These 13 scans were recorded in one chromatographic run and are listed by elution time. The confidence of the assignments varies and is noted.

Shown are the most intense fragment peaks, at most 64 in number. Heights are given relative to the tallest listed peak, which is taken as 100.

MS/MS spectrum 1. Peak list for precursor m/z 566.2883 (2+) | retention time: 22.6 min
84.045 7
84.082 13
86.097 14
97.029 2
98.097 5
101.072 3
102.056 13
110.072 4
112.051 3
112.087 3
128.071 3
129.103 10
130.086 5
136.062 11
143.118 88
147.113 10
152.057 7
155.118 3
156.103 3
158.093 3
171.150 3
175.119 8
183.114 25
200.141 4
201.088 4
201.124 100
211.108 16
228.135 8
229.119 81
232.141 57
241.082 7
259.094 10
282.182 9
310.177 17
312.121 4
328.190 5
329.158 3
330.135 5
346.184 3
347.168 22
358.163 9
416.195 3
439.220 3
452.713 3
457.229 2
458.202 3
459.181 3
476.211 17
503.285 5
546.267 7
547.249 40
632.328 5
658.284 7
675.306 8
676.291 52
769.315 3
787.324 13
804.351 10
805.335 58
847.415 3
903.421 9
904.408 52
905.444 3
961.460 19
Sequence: (cam)-LGGSQEDQIK, probability 0.75
Explained peaks:
84.045,Imm-E-H2O
84.082,Imm-K-NH3
86.097,Imm-L/I
101.072,Imm-Q
102.056,Imm-E
129.103,y1-H2O
130.086,y1-NH3
143.118,a1
147.113,y1
200.141,a2
228.135,b2
503.285,y4
632.328,y5
847.415,y7
961.460,y9

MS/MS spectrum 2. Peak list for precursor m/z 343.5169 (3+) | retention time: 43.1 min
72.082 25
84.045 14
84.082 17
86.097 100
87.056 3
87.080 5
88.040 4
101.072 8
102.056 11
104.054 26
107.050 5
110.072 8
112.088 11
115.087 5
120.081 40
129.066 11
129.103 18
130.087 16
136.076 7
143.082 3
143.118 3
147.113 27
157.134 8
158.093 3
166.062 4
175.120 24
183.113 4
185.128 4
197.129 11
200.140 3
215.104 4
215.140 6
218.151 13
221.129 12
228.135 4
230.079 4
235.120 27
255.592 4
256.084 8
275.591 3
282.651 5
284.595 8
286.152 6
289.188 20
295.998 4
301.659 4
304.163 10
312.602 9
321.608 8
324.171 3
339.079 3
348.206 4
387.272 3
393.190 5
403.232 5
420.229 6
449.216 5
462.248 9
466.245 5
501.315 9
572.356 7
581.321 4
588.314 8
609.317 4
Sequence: PHINFMAAK, probability 0.99
Explained peaks:
84.082,Imm-K-NH3
86.097,Imm-L/I
87.056,Imm-N
104.054,Imm-M
110.072,Imm-H
115.087,internal AA-CO
120.081,Imm-F
129.103,y1-H2O
130.087,y1-NH3
143.082,internal AA
147.113,y1
200.140,y2-H2O
218.151,y2
228.135,internal IN
235.120,b2
289.188,y3
348.206,b3
420.229,y4
462.248,b4
466.245,y8^2
581.321,a5
609.317,b5

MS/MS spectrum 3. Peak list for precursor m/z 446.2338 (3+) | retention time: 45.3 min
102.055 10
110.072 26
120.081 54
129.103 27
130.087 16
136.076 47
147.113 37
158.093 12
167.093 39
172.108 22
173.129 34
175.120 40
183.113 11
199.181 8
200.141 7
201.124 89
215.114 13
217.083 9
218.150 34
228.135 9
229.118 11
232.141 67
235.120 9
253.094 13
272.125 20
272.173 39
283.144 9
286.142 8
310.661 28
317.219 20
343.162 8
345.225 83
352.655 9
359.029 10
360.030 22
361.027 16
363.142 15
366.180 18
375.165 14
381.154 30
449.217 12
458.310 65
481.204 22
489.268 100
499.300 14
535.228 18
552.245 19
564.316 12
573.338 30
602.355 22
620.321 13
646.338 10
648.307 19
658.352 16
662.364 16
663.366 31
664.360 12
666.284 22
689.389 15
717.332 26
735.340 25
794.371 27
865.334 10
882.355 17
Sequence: GEH(cam)PGLSIGDVAK, probability 0.45; else (cam)-GEHPGLSIGDVAK, probability 0.25
These differ only in where the modification sits.
Explained peaks (first sequence):
102.055,Imm-E
110.072,Imm-H
129.103,y1-H2O
130.087,y1-NH3
147.113,y1
200.141,y2-H2O
201.124,y2-NH3
218.150,y2
272.125,internal GDV
286.142,internal IGD
317.219,y3
343.162,internal GDVA
363.142,b3-H2O
381.154,b3
489.268,y5
535.228,b5
602.355,y6
620.321,a6
648.307,b6
689.389,y7
717.332,b7-H2O
735.340,b7

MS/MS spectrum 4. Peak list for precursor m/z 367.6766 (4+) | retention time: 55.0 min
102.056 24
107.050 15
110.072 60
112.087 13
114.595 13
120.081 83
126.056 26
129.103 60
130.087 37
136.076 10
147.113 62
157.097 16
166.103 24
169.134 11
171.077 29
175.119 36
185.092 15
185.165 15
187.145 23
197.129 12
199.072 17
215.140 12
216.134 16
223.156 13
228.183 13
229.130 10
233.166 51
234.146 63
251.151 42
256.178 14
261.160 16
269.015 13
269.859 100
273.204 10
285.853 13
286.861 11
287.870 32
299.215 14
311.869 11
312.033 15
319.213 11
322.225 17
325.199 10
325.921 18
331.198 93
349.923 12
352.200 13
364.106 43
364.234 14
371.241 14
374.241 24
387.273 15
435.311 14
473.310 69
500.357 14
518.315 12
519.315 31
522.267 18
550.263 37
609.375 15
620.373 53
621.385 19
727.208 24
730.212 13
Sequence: RVC(cam)EEIAIIPSK with an iron(III) ion in place of three protons (+52.911 Da); the site is not settled, probability 0.40
Explained peaks:
102.056,Imm-E
112.087,Imm-R-NH3
129.103,y1-H2O
130.087,y1-NH3
147.113,y1
157.097,y3-H2O^2
166.103,y3^2
216.134,y2-H2O
228.183,a2
234.146,y2
256.178,b2
331.198,y3
364.106,b5^2
727.208,b5

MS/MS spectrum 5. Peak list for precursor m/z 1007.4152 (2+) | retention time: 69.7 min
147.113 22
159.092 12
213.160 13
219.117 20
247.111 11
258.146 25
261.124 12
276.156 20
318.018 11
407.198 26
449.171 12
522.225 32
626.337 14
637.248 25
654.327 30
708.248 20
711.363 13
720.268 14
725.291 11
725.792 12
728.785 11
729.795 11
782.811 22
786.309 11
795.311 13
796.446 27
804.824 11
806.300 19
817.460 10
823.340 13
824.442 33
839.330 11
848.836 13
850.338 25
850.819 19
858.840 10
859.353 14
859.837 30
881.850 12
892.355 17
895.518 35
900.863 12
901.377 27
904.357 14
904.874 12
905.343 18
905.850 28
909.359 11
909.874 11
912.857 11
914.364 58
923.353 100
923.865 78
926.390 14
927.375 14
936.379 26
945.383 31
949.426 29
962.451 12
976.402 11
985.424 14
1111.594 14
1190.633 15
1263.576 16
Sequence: YPIEHGIITNWDDMEK plus an iron(III) ion in place of three protons (+52.911 Da), site not determined, probability 0.90
Explained peaks:
147.113,y1
159.092,Imm-W
258.146,y2-H2O
261.124,b2
276.156,y2
407.198,y3
522.225,y4
637.248,y5
795.311,b13-H2O^2
806.300,y6-NH3

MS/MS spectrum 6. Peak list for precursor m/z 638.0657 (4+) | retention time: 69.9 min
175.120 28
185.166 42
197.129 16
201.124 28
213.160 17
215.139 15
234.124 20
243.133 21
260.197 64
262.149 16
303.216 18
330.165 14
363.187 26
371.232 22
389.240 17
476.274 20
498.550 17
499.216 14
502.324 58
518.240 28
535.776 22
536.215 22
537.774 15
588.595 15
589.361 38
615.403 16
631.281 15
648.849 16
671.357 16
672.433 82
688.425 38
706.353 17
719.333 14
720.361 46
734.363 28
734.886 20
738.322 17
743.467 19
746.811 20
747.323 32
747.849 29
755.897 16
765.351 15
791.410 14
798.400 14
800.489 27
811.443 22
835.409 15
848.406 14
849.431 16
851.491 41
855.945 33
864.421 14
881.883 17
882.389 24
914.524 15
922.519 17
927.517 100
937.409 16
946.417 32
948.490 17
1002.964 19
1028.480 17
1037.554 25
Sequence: IVSRPEELREDDVGTGAGLLEIK with an iron(III) ion in place of three protons (+52.911 Da) (unlocalised), probability 0.40
Explained peaks:
185.166,a2
213.160,b2
260.197,y2
371.232,y3-H2O
389.240,y3
502.324,y4
615.403,y5
672.433,y6
743.467,y7
746.811,b12^2
800.489,y8

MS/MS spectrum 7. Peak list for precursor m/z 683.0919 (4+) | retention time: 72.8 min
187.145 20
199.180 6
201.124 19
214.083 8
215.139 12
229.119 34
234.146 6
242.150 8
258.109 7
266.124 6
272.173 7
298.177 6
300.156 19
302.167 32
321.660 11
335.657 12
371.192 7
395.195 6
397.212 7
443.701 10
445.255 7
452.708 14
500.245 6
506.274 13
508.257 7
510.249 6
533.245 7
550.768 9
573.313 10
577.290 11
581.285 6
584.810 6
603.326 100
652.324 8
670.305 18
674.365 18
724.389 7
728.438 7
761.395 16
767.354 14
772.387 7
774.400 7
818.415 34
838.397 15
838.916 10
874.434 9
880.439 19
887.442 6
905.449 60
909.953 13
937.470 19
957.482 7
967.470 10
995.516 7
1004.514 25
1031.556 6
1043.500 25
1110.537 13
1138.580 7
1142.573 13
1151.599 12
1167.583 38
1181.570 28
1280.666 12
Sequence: DRFNHFSLTLN(deam)TNHGHILVDYSK, probability 0.40; else DRFNHFSLTLNTN(deam)HGHILVDYSK, probability 0.40
These differ only in where the modification sits.
Explained peaks (first sequence):
234.146,y2
335.657,b5^2
397.212,y3
443.701,b7-H2O^2
452.708,b7^2
500.245,y13^3
533.245,b4
550.768,b9-H2O^2
584.810,y10^2
670.305,b5
724.389,y6
1031.556,y9
1151.599,y10-NH3

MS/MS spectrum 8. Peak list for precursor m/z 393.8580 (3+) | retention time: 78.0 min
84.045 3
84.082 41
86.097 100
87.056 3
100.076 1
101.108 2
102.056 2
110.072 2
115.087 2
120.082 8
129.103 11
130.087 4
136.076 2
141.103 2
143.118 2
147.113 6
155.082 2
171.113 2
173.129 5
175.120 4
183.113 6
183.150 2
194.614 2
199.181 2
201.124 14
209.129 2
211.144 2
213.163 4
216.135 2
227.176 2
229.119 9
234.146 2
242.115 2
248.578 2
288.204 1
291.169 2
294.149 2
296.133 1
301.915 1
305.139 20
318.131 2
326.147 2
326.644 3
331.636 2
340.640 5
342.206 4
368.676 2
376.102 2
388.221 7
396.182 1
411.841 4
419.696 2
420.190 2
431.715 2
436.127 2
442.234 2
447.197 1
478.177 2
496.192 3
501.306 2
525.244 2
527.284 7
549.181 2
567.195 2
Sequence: ILDM(ox)C(cam)AAPGSK with an M+1 precursor, probability 0.70
Explained peaks:
84.082,Imm-K-NH3
86.097,Imm-L/I
101.108,Imm-K
129.103,y1-H2O
130.087,y1-NH3
147.113,y1
194.614,y4^2
199.181,a2
216.135,y2-H2O
227.176,b2
234.146,y2
242.115,internal PGS
291.169,y3
342.206,b3
388.221,y4
442.234,y5-NH3

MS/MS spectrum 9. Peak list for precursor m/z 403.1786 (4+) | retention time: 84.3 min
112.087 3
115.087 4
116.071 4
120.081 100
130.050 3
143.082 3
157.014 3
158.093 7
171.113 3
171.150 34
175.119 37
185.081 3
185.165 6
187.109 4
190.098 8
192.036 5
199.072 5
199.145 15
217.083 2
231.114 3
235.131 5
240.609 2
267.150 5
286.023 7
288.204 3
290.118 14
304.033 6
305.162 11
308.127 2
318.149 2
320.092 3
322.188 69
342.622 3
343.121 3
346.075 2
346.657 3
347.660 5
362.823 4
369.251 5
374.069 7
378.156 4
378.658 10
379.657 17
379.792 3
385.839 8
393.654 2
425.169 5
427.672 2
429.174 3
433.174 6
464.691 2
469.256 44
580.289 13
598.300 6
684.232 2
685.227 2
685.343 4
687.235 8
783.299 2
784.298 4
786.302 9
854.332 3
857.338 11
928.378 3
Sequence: VVIGM(ox)DVAASEFFR with an iron(III) ion in place of three protons (+52.911 Da); the site is not settled, probability 0.90
Explained peaks:
112.087,Imm-R-NH3
115.087,internal AA-CO
120.081,Imm-F
143.082,internal AA
158.093,y1-NH3
171.113,internal IG
171.150,a2
175.119,y1
199.072,internal SE-H2O
199.145,b2
217.083,internal SE
235.131,y3^2
305.162,y2-NH3
318.149,internal IGM(ox)
322.188,y2
369.251,b4
469.256,y3
580.289,y4-H2O
598.300,y4
684.232,b6
783.299,b7
854.332,b8

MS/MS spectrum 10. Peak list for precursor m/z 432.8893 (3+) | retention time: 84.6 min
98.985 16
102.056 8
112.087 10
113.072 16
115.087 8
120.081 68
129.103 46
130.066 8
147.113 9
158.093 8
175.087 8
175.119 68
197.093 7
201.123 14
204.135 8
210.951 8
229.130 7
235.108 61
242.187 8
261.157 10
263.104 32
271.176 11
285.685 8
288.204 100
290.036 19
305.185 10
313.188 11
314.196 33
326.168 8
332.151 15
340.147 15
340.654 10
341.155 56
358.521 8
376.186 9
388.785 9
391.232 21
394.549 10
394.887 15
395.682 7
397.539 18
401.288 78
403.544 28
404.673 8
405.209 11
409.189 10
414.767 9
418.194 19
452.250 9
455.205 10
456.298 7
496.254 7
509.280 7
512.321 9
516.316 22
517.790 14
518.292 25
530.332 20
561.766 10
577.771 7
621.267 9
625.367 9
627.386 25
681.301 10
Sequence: unidentified

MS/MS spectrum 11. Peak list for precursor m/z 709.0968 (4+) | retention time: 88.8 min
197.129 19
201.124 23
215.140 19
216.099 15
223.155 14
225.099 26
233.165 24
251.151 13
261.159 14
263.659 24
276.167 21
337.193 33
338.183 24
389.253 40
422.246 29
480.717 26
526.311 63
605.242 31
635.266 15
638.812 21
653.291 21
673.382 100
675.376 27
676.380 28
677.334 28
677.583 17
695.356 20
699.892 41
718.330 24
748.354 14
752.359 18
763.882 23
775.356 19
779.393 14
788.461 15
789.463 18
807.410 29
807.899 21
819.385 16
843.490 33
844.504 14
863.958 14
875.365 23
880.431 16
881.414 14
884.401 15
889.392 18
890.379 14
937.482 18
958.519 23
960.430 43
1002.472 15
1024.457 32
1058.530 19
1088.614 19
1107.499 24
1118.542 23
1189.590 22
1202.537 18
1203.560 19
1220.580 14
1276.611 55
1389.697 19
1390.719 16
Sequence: GAHN(-nh3)GQGLGNAFLSHISAC(cam)DGIFHLTR, probability 0.40; else GAHNGQ(-nh3)GLGNAFLSHISAC(cam)DGIFHLTR, probability 0.30
These differ only in where the modification sits.
Explained peaks (first sequence):
197.129,internal LT-H2O
201.124,internal LS
215.140,internal LT
223.155,internal HI-CO
225.099,internal SH
233.165,internal FL-CO
251.151,internal HI
261.159,internal FL
263.659,y4^2
276.167,y2
337.193,y5^2
338.183,internal LSH
389.253,y3
422.246,y7^2
480.717,b11^2
526.311,y4
605.242,b7
638.812,y11^2
673.382,y5
695.356,y12^2
718.330,b8
763.882,y13^2
775.356,b9
779.393,b16^2
807.410,y14^2
843.490,y7
889.392,b10
937.482,y16^2
958.519,y8
960.430,b11
1024.457,b21^2
1058.530,y19^2
1107.499,b12
1118.542,y9
1189.590,y10
1203.560,b13-NH3
1220.580,b13
1276.611,y11
1389.697,y12

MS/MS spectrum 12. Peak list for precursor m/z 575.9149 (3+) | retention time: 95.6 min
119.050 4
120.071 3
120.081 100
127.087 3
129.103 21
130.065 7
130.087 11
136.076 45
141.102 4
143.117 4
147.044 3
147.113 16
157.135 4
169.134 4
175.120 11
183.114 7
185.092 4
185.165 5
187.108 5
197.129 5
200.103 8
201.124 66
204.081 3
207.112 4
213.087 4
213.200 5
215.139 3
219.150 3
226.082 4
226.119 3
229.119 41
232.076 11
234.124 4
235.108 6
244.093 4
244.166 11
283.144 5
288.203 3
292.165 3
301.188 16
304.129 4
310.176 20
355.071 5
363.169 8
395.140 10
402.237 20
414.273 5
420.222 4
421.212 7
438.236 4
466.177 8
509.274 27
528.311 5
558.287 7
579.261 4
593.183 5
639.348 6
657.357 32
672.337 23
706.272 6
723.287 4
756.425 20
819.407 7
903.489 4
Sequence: DLVPDLSNFYAQYK plus an iron(III) ion in place of three protons (+52.911 Da), site not determined, probability 0.90
Explained peaks:
120.081,Imm-F
129.103,y1-H2O
130.087,y1-NH3
136.076,Imm-Y
147.113,y1
169.134,internal VP-CO
197.129,internal VP
200.103,internal AQ
201.124,a2
207.112,internal YA-CO
229.119,b2
235.108,internal YA
292.165,y2-H2O
310.176,y2
363.169,internal YAQ
420.222,y3-H2O
421.212,y3-NH3
438.236,y3
509.274,y4
593.183,b5
672.337,y5
819.407,y6

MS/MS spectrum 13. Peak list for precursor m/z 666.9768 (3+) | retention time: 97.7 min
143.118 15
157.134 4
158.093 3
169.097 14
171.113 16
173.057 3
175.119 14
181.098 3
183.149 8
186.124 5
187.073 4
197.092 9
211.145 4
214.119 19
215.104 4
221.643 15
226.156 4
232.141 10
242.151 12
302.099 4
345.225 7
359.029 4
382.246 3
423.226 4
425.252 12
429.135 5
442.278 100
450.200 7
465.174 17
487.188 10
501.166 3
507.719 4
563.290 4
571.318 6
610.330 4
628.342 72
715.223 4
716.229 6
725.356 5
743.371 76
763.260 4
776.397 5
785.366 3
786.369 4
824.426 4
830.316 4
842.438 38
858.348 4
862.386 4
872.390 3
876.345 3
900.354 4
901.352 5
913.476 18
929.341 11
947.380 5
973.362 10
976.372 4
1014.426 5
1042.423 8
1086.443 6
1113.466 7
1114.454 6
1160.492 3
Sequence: VNPTVFFDIAVDGEPLGR and an iron(III) ion in place of three protons (+52.911 Da), position not fixed by the fragments, probability 0.90
Explained peaks:
143.118,internal AV-CO
158.093,y1-NH3
171.113,internal AV
173.057,internal DG
175.119,y1
183.149,internal PL-CO
186.124,a2
187.073,internal GE
197.092,b2-NH3
211.145,internal PL
214.119,b2
215.104,internal VD
221.643,y4^2
232.141,y2
302.099,internal DGE
345.225,y3
425.252,y4-NH3
442.278,y4
571.318,y5
610.330,y6-H2O
628.342,y6
725.356,y7-H2O
743.371,y7
824.426,y8-H2O
842.438,y8
913.476,y9
973.362,b8
1086.443,b9

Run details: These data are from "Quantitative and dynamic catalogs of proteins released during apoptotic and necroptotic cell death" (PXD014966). Organism of origin: Homo sapiens. The study maps proteins released by human myeloid cells undergoing TNF-induced apoptosis or necroptosis using label-free proteomics in time-course experiments. These runs are total proteomes of cells treated with vehicle, a caspase inhibitor, or TNF plus a SMAC mimetic for 1 to 7 hours. Sample conditions: time: 3 h; method: label-free. The digestion used trypsin. Peptides were fragmented with HCD.